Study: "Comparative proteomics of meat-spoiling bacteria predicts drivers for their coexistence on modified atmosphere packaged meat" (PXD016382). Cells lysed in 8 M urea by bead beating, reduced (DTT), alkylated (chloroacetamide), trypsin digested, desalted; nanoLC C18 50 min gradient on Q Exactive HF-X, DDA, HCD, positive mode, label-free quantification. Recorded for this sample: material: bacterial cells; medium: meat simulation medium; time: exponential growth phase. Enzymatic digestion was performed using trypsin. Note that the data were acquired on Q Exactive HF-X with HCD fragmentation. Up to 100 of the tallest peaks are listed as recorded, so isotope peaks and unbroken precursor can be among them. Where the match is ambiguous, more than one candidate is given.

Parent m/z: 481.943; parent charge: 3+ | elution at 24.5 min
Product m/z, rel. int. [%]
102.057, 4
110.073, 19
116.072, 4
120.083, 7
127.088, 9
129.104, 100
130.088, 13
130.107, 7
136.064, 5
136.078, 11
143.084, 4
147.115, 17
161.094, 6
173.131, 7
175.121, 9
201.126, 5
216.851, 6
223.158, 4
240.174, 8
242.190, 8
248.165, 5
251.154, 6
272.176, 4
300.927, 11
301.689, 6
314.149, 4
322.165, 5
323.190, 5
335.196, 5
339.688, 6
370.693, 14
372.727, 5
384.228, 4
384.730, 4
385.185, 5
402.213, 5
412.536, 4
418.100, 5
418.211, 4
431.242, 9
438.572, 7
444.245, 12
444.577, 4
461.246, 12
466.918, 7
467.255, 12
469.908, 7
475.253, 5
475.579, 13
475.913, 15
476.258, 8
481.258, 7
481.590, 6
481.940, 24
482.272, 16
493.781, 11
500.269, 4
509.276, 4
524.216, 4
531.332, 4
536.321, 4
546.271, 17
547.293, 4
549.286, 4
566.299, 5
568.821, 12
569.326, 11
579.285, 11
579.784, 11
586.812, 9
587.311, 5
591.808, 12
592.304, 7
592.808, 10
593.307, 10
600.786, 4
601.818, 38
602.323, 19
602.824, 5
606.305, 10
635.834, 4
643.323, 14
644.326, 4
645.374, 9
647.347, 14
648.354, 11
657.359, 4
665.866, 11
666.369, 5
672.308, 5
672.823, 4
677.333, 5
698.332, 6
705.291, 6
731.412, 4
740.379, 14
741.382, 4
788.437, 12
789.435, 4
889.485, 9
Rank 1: LKANQTGEALRDK - almost certain
Matched intensity: 38%
Cleavages seen: 10 of 12
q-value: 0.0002
Annotation:
102.057	imm(E)
129.104	y1-H2O
130.088	y1-NH3
130.107	y1-H2O isotope
147.115	y1
242.190	b2
301.689	y5++
444.245	y12+++
444.577	y12+++ isotope
481.940	parent+++
482.272	parent+++ isotope
500.269	y9-H2O++
509.276	y9++
531.332	y4
566.299	y10++
593.307	y11-NH3++
601.818	y11++
602.323	y11++ isotope
602.824	y11++ 2nd isotope
657.359	y12-NH3++
665.866	y12++
666.369	y12++ isotope
731.412	y6
788.437	y7
789.435	y7 isotope
889.485	y8